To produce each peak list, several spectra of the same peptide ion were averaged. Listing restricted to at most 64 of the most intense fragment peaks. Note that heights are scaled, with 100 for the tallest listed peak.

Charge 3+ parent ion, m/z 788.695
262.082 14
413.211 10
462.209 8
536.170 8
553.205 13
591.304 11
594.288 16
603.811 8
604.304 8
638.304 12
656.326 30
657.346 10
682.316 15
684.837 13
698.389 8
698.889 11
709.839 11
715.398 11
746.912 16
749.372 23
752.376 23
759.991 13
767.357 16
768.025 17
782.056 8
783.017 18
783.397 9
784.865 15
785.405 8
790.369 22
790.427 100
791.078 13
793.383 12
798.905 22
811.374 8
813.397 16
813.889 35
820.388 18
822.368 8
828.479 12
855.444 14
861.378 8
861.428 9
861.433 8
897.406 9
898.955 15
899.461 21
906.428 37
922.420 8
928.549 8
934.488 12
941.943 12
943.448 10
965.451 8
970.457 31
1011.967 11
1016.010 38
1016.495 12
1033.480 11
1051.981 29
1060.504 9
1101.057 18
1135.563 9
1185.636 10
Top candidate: NM[Oxidation]YGAWEQYLGLEHPDTAPR 90%
Modified residues: oxidation on M2; Molecular formula: C105H150N28O33S
Fragment matches:
262.082 14 b2+
413.211 10 unassigned
462.209 8 unassigned
536.170 8 b5-NH3+
553.205 13 b5+
591.304 11 unassigned
594.288 16 unassigned
603.811 8 unassigned
604.304 8 unassigned
638.304 12 y6-H2O+
656.326 30 y6+
657.346 10 unassigned
682.316 15 unassigned
684.837 13 y12++
698.389 8 unassigned
698.889 11 unassigned
709.839 11 unassigned
715.398 11 unassigned
746.912 16 unassigned
749.372 23 unassigned
752.376 23 unassigned
759.991 13 unassigned
767.357 16 precursor-CH4SO+++
768.025 17 unassigned
782.056 8 unassigned
783.017 18 precursor-NH3+++
783.397 9 unassigned
784.865 15 unassigned
785.405 8 unassigned
790.369 22 unassigned
790.427 100 unassigned
791.078 13 unassigned
793.383 12 y7+
798.905 22 unassigned
811.374 8 unassigned
813.397 16 y14++
813.889 35 unassigned
820.388 18 unassigned
822.368 8 unassigned
828.479 12 unassigned
855.444 14 unassigned
861.378 8 unassigned
861.428 9 unassigned
861.433 8 unassigned
897.406 9 y15-H2O++
898.955 15 unassigned
899.461 21 unassigned
906.428 37 y15++
922.420 8 y8+
928.549 8 unassigned
934.488 12 unassigned
941.943 12 y16++
943.448 10 unassigned
965.451 8 unassigned
970.457 31 y17++
1011.967 11 unassigned
1016.010 38 unassigned
1016.495 12 unassigned
1033.480 11 unassigned
1051.981 29 y18++
1060.504 9 unassigned
1101.057 18 unassigned
1135.563 9 unassigned
1185.636 10 unassigned

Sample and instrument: The sample derives from Zea mays. Ion dissociation was performed by CID.